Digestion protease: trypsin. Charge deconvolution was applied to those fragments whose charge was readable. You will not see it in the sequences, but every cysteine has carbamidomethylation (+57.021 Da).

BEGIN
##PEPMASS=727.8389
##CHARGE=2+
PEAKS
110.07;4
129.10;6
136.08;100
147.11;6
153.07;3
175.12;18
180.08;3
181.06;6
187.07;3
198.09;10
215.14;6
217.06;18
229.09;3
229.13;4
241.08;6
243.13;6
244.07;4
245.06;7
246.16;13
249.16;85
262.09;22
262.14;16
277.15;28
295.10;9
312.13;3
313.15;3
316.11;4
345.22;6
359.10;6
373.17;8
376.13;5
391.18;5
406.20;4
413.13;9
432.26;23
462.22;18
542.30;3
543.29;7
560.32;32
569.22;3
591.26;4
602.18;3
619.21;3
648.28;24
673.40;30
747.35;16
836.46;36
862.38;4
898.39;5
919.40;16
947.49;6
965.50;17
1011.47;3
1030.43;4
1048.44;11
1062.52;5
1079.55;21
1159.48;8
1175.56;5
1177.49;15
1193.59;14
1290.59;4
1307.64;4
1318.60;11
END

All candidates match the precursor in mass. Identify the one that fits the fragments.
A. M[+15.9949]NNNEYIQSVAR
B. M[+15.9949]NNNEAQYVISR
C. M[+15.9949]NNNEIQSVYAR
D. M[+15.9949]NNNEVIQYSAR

A fits best. b and y ions that find a matching peak: 14 for A, 9 for B, 10 for C and 10 for D.

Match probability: 99%
Assigned peaks: imm(Y) at 136.08; int. YI-CO at 249.16; y(7)+ at 836.46; y(5)+ at 560.32; y(6)+ at 673.40; int. YI at 277.15; y(4)+ at 432.26; b(2)+ at 262.09; y(9)+ at 1079.55; y(1)+ at 175.12; y(8)+ at 965.50; y(10)+ at 1193.59; y(2)+ at 246.16; b(2)-CH4SO+ at 198.09; b(2)-NH3+ at 245.06; y(5)-NH3+ at 543.29; y(3)+ at 345.22; b(3)-NH3+ at 359.10; y(8)-H2O+ at 947.49; b(3)+ at 376.13; y(9)-NH3+ at 1062.52; int. EYI at 406.20; y(11)+ at 1307.64; b(2)-H2O+ at 244.07; y(2)-NH3+ at 229.13; int. NN at 229.09; b(5)-NH3+ at 602.18; b(5)+ at 619.21; y(5)-H2O+ at 542.30; b(3)-CH4SO+ at 312.13